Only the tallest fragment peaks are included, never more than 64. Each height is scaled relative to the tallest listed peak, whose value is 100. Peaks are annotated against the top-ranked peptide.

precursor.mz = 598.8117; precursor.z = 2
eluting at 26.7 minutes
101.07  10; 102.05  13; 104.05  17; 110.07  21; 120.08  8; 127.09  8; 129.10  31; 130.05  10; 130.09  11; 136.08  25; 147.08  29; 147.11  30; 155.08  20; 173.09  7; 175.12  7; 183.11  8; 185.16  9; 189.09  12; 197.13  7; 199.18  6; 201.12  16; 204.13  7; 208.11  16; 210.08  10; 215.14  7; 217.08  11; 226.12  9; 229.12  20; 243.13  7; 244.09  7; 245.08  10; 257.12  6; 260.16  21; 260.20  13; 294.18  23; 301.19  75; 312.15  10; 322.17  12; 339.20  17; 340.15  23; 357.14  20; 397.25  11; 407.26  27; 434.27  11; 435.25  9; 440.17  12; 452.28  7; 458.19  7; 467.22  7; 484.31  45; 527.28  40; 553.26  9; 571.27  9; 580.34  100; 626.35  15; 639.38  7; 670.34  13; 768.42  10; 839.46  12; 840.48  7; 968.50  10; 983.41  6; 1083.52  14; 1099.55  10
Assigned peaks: 147.11 is y(1) +K, 204.13 is y(2) +G, 301.19 is y(3) +P, 527.28 is y(5) +PE, 626.35 is y(6) +V, 840.48 is y(8) +TI, 1099.55 is y(11) +GSD, 155.08 is b(2) +PG, 357.14 is b(4) +SD, 458.19 is b(5) +T, 571.27 is b(6) +I, 670.34 is b(7) +V, 129.10 is y(1)-H2O, 130.09 is y(1)-NH3, 440.17 is b(5)-H2O, 553.26 is b(6)-H2O, 127.09 is a(2), 102.05 is E immonium
Peptide: PGSDTIVPEPGK
Chance of being right: 99%
Alternatives: none in contention
Mods: none | Molecular formula: C52H85N13O19 | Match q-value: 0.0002 | Protein: thioredoxin-dependent peroxiredoxin (LOC116290923, A0A6P8HMN3) | Position in protein: 224-235 | Residues the ladder does not order: S3-D4, P8-E9

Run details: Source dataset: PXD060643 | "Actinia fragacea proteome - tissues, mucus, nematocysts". The material is from Actinia fragacea. SDT lysis with sonication (tissues homogenised), FASP with trypsin digestion, C18 desalting; nano-LC-MS/MS on PepMap C18 column, Q Exactive HF, positive mode, data-dependent top-15 acquisition. The sample: extract: SDT buffer protein extract, trypsin digest. Enzymatic digestion was performed using trypsin. Instrument: Q Exactive HF.